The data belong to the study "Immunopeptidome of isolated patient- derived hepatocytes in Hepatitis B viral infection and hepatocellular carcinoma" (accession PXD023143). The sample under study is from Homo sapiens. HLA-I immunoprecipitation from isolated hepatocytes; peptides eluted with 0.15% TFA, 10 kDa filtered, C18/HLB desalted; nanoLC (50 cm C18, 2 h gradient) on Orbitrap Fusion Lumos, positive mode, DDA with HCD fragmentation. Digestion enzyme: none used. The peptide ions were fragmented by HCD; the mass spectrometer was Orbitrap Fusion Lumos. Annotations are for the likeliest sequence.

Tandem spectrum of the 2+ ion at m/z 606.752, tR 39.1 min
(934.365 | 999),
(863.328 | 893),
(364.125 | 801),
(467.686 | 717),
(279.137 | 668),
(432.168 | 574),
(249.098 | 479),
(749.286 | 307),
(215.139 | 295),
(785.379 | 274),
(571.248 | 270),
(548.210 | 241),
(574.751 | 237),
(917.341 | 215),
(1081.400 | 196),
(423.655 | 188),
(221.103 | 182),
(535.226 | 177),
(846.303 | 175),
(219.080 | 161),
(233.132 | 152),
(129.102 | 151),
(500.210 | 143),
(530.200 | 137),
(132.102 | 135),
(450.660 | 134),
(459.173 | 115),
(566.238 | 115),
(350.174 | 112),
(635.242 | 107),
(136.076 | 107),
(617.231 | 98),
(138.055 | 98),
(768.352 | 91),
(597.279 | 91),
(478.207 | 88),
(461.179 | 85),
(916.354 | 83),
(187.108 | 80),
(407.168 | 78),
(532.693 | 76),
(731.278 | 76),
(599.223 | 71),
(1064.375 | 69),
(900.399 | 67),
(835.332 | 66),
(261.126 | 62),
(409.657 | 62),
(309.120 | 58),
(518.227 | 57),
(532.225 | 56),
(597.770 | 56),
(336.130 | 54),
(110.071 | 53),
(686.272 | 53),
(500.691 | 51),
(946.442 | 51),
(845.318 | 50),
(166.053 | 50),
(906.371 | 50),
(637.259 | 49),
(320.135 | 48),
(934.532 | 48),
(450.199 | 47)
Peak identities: 132.102 -> y(1), 279.137 -> y(2), 350.174 -> y(3), 249.098 -> b(2), 364.125 -> b(3), 461.179 -> b(4), 548.210 -> b(5), 635.242 -> b(6), 749.286 -> b(7), 863.328 -> b(8), 432.168 -> b(8)++, 934.365 -> b(9), 467.686 -> b(9)++, 1081.400 -> b(10), 215.139 -> y(2)-CH4SO, 261.126 -> y(2)-H2O, 785.379 -> y(8)-CH4SO, 530.200 -> b(5)-H2O, 617.231 -> b(6)-H2O, 309.120 -> b(6)-H2O++, 731.278 -> b(7)-H2O, 845.318 -> b(8)-H2O, 846.303 -> b(8)-NH3, 423.655 -> b(8)-NH3++, 916.354 -> b(9)-H2O, 917.341 -> b(9)-NH3, 459.173 -> b(9)-NH3++, 1064.375 -> b(10)-NH3, 532.693 -> b(10)-NH3++, 221.103 -> a(2), 336.130 -> a(3), 835.332 -> a(8), 906.371 -> a(9), 574.751 -> precursor-CH4SO++, 219.080 -> AM[+15.9949] internal, 500.210 -> PSSNN internal, 571.248 -> PSSNNA internal, 110.071 -> imm H
Putative peptide: [-17.0265]-QHDPSSNNAM[+15.9949]L - 99%
Mods: cyclisation to pyroglutamate on the N-terminus and oxidation on M10 | Calculated mass: 1211.4877 Da | Explained intensity: 82% | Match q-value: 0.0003 | Source protein: Transformation/transcription domain-associated protein (TRRAP, Q9Y4A5) | Protein's organism: Homo sapiens | Observed mass: 1211.489 Da